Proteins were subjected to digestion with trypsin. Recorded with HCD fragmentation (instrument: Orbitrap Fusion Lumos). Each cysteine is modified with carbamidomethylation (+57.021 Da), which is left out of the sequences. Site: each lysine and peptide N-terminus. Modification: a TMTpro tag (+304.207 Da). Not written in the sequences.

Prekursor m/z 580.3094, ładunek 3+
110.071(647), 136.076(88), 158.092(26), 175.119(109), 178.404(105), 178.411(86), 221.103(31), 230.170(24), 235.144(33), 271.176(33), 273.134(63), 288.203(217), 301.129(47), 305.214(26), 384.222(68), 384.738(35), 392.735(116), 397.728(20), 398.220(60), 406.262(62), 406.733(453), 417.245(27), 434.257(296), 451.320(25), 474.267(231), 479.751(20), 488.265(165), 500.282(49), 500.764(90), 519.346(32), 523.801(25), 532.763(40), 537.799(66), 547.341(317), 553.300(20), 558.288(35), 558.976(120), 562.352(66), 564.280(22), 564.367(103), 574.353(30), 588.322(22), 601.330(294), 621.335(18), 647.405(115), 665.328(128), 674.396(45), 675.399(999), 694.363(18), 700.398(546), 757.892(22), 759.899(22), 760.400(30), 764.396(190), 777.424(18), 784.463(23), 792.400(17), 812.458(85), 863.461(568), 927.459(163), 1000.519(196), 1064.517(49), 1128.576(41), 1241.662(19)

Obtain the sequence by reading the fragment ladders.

A precursor at m/z 580.3094 with charge 3+ means a neutral mass of 1737.906 Da.

Beginning at water plus a proton (19.018), read the y ions from the C-terminus:
y1 175.119: +156.101 = R
y2 288.203: +113.084 = L/I
y3 417.245: +129.042 = E
y4 564.280: +147.035 = M(+15.99)
y5 665.328: +101.048 = T
y6 764.396: +99.068 = V
y7 927.459: +163.063 = Y
y8 1064.517: +137.058 = H
Step from the last y ion to MH+: 674.40 = residues left unassigned

Reading the b ions from the N-terminus, with a proton (1.007) as the start:
b1 434.257: +433.250 = E with the terminal +304.21
b2 547.341: +113.084 = L/I
b3 675.399: +128.058 = Q
b4 812.458: +137.059 = H

Match = ELQHYVTM[+15.9949]ELR, mass (calc.) = 1737.904 Da. Telling L from I takes more than these masses.

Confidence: 0.99
Interpreted peaks:
175.119	y1
288.203	y2
417.245	y3
564.280	y4
665.328	y5
764.396	y6
927.459	y7
1064.517	y8
532.763	y8^2
434.257	b1
547.341	b2
675.399	b3
812.458	b4
406.733	b4^2
488.265	b5^2
537.799	b6^2
588.322	b7^2
158.092	y1-NH3
271.176	y2-NH3
500.282	y4-CH4SO
601.330	y5-CH4SO
700.398	y6-CH4SO
863.461	y7-CH4SO
1000.519	y8-CH4SO
500.764	y8-CH4SO^2
1128.576	y9-CH4SO
1241.662	y10-CH4SO
397.728	b4-H2O^2
398.220	b4-NH3^2
479.751	b5-NH3^2
406.262	a1
519.346	a2
647.405	a3
784.463	a4
558.976	prec-CH4SO^3
273.134	internal-HY-CO
301.129	internal-HY
110.071	immonium H
136.076	immonium Y
305.214	tag ion